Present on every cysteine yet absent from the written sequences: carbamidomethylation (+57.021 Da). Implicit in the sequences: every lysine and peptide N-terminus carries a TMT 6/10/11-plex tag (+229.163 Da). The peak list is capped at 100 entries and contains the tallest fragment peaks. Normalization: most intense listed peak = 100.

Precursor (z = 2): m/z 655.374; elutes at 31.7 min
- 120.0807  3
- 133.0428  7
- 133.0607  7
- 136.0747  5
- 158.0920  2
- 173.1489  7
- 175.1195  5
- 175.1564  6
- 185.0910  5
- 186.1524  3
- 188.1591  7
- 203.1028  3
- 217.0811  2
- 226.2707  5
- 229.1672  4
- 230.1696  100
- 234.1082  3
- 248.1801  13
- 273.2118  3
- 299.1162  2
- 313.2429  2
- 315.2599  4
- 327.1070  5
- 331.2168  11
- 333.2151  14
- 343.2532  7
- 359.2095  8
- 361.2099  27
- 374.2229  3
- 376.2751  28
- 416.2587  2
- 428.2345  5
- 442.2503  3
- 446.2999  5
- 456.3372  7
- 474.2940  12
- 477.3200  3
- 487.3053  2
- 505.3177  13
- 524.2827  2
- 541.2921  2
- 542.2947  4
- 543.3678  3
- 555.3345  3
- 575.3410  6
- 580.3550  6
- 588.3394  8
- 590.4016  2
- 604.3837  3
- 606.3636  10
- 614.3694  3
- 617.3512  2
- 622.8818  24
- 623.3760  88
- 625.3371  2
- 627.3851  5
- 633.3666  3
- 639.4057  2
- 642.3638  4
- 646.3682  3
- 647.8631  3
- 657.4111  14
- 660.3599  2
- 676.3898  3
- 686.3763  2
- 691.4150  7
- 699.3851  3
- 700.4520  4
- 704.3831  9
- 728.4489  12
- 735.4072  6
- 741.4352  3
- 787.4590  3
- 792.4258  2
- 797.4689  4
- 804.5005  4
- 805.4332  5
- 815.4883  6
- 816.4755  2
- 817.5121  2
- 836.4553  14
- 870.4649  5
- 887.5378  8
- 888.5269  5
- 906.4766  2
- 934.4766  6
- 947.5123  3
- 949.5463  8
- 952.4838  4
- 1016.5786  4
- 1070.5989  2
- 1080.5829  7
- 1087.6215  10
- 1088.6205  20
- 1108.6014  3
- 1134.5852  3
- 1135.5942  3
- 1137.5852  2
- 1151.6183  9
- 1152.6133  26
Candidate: MITETEK
Confidence: 0.99
Could also be: -
Matched intensity: 36% | Organism: Homo sapiens | Measured neutral mass: 1308.733 Da
Peak labels: 230.17 = intact tag; 333.22 = a1+; 361.21 = b1+; 376.28 = y1+; 446.30 = a2+; 474.29 = b2+; 487.31 = y2-H2O+; 505.32 = y2+; 575.34 = b3+; 606.36 = y3+; 646.37 = precursor-H2O++; 676.39 = a4+; 686.38 = b4-H2O+; 704.38 = b4+; 735.41 = y4+; 805.43 = b5+; 836.46 = y5+; 906.48 = a6+; 934.48 = b6+; 949.55 = y6+

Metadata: The sample was taken from Homo sapiens. Sample details: strain: SaOS-2; material: osteosarcoma cells; tmt mix: MST4 overexpression and empty vector control, three replicates each. Digestion was done with trypsin. Acquisition details: instrument Orbitrap Fusion, fragmentation HCD.